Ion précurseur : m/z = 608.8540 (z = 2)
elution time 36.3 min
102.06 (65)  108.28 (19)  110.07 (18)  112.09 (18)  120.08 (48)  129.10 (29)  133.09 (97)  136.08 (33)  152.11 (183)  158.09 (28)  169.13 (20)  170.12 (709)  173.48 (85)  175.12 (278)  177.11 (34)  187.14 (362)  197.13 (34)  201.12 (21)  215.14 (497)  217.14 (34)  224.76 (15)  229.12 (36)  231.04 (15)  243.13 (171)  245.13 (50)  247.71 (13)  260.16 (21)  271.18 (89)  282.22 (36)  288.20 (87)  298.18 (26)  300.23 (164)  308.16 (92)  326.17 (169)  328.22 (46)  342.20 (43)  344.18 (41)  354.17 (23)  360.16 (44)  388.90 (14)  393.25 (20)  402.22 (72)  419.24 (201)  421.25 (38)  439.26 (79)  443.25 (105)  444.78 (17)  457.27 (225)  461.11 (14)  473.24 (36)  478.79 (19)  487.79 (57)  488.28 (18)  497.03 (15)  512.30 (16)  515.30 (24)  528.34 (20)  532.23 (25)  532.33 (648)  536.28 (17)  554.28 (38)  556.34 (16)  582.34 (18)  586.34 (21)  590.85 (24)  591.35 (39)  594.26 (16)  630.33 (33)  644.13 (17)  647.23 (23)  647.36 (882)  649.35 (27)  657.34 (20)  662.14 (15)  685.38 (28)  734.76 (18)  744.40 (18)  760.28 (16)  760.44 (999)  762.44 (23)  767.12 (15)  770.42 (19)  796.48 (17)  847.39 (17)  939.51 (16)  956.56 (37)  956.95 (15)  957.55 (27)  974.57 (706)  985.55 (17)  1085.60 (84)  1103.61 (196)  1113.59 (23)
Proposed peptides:
1) LEK(hib)LDIMIR	probable
Mods: hydroxyisobutyrylation on K3
Error: +3.1 ppm
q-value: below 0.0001
Measured neutral mass: 1215.693 Da
Residues whose order the peaks leave open: none
Ions assigned: 102.06: E immonium, 112.09: R-NH3 immonium, 158.09: y1-NH3, 175.12: y1, 201.12: int LD-CO, 215.14: a2, 217.14: int IM-CO, 229.12: int LD, 243.13: b2, 245.13: int IM, 271.18: y2-NH3, 288.20: y2, 300.23: int K(hib)L-CO, 326.17: int EK(hib)-H2O, 328.22: int K(hib)L, 342.20: int LDI, 344.18: int EK(hib), 360.16: int DIM, 402.22: y3-NH3, 419.24: y3, 439.26: b3-H2O, 443.25: int K(hib)LD, 457.27: b3, 473.24: int LDIM, 478.79: y7-H2O²⁺, 487.79: y7²⁺, 515.30: y4-NH3, 532.33: y4, 556.34: int K(hib)LDI, 630.33: y5-NH3, 647.36: y5, 685.38: b5, 760.44: y6, 956.56: y7-H2O, 957.55: y7-NH3, 974.57: y7, 1085.60: y8-H2O, 1103.61: y8

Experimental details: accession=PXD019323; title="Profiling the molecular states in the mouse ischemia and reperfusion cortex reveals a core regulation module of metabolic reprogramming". The specimen is from Mus musculus. Protein digestion was performed with trypsin. For these measurements the instrument was Q Exactive Plus and fragmentation was done by HCD.